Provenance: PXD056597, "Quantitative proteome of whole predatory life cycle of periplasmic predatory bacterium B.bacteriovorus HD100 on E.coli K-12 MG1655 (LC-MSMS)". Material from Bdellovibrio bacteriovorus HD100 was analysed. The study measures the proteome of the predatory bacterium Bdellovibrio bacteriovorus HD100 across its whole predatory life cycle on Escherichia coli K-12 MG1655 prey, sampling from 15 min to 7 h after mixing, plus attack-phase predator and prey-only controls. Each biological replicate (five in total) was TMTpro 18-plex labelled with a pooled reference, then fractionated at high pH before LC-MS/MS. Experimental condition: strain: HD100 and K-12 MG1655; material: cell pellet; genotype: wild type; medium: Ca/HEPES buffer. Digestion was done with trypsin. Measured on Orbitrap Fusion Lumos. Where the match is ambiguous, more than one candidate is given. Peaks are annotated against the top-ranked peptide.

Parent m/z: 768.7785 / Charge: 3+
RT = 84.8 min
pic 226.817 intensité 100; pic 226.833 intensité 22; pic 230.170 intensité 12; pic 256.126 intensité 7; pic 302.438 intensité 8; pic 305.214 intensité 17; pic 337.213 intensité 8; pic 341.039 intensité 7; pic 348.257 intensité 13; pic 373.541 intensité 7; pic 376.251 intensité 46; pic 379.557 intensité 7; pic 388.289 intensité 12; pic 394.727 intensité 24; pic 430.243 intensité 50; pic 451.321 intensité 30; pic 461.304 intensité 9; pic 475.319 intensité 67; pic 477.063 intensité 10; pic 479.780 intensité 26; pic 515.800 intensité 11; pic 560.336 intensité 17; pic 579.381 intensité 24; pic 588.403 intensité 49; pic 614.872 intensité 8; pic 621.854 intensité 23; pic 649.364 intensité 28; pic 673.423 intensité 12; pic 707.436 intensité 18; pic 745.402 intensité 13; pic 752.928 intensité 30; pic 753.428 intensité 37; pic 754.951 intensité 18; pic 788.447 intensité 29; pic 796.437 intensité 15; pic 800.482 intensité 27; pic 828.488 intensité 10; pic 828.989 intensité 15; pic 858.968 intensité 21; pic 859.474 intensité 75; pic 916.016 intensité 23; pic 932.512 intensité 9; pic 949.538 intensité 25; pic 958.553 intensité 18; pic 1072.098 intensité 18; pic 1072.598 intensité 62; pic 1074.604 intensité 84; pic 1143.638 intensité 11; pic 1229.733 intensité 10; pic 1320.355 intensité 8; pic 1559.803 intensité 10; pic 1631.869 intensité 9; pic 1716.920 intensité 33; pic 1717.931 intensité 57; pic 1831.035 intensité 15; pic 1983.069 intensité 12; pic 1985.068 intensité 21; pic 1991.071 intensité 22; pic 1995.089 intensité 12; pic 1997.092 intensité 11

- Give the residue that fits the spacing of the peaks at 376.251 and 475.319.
  Measured gap 99.068 versus residue mass 99.068: a match to valine (V).

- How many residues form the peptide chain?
  A total of 14 residues.

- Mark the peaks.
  [(649.364, "y5"), (796.437, "y6"), (614.872, "y7++"), (752.928, "y9++"), (1716.920, "y11"), (858.968, "y11++"), (376.251, "b1"), (475.319, "b2"), (588.403, "b3"), (800.482, "b5"), (754.951, "b8++"), (828.488, "b9++"), (949.538, "b11-H2O++"), (348.257, "a1"), (305.214, "tag ion"), (753.428, "y9++ iso1"), (828.989, "b9++ iso1"), (1717.931, "y11 iso1")]

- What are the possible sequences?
  (tmtpro)-AVLPDFEK(tmtpro)FPYTIR (confident, 98%)